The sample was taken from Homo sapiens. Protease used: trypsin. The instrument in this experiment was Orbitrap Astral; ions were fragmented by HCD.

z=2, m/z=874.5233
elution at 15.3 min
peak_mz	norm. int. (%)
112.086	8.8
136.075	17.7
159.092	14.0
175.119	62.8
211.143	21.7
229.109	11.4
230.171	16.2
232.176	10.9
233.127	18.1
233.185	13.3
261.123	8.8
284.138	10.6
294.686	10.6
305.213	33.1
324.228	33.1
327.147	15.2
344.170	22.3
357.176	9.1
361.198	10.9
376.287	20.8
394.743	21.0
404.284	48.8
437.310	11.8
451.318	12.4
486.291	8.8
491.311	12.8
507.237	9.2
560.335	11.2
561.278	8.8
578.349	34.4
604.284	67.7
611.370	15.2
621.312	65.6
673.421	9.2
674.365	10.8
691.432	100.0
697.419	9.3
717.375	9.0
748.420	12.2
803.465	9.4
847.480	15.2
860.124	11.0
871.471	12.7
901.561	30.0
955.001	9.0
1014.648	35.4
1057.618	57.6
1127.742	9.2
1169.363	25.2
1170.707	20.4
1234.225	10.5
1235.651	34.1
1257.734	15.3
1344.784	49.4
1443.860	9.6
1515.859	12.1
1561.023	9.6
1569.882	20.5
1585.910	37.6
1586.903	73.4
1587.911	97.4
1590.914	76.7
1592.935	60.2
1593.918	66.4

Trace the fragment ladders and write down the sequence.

The precursor's neutral mass is 1747.032 Da, given m/z 874.5233 and charge 2+.

y series read C-terminus first; origin at water plus a proton (19.018):
y1 175.119: +156.101 = R
y2 361.198: +186.079 = W
y4 621.312: +260.114 = a gap, perhaps L/I + M(+15.99), or P + Y
y6 847.480: +226.168 = a gap consistent with L/I + L/I
y8 1057.618: +210.138 = a gap, perhaps L/I + P
y9 1170.707: +113.089 = L/I
y10 1257.734: +87.027 = S
y11 1344.784: +87.050 = S
Mass difference, last y ion to MH+: 403.26 = V with the terminal +304.21

b ladder as read from the N-terminus, with a proton (1.007) as the base:
b1 404.284: +403.277 = V with the terminal +304.21
b2 491.311: +87.027 = S
b3 578.349: +87.038 = S
b4 691.432: +113.083 = L/I
b6 901.561: +210.129 = a gap, perhaps L/I + P
b7 1014.648: +113.087 = L/I
b8 1127.742: +113.094 = L/I

Sequence with mass gaps: (tmtpro)-VSSL{210.129}LL{260.114}WR. L stands for leucine or isoleucine, which have the same mass.

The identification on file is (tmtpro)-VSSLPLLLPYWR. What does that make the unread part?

210.129: PL, 210.137 by calculation
260.114: PY, 260.116 by calculation
Whole peptide: calculated 1747.036 Da, measured 1747.032.

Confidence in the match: near certain, 99%
Peak labels:
m/z 112.086: imm. R-NH3
m/z 136.075: imm. Y
m/z 159.092: imm. W
m/z 175.119: y1
m/z 211.143: internal-LP
m/z 233.127: internal-PY-CO
m/z 261.123: internal-PY
m/z 305.213: intact tag
m/z 324.228: internal-LPL
m/z 344.170: y2-NH3
m/z 361.198: y2
m/z 376.287: a1
m/z 404.284: b1
m/z 437.310: internal-LPLL
m/z 491.311: b2
m/z 507.237: y3-NH3
m/z 560.335: b3-H2O
m/z 578.349: b3
m/z 604.284: y4-NH3
m/z 621.312: y4
m/z 673.421: b4-H2O
m/z 691.432: b4
m/z 717.375: y5-NH3
m/z 847.480: y6
m/z 901.561: b6
m/z 1014.648: b7
m/z 1057.618: y8
m/z 1127.742: b8
m/z 1170.707: y9
m/z 1257.734: y10
m/z 1344.784: y11